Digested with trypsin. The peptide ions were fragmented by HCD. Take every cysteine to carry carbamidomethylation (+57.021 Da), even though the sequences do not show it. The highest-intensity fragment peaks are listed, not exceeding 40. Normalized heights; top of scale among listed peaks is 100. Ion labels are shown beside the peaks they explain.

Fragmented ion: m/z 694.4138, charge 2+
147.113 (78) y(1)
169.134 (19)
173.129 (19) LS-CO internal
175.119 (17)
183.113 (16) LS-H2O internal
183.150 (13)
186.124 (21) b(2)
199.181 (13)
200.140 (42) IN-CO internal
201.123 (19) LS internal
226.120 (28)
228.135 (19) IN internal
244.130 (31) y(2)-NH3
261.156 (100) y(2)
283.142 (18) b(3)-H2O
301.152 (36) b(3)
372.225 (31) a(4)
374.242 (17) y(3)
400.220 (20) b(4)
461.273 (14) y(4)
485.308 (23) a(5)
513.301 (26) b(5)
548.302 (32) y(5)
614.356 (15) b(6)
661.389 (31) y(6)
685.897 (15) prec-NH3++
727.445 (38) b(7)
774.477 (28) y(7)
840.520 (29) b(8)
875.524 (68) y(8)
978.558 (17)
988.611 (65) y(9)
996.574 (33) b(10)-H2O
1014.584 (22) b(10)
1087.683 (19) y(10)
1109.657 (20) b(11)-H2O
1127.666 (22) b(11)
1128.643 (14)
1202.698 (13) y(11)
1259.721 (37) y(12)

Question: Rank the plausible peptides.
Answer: KGDVLTLLSSINK
How sure: 99%
Next best: n/a

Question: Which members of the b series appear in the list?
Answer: b2, b3, b4, b5, b6, b7, b8, b10 and b11.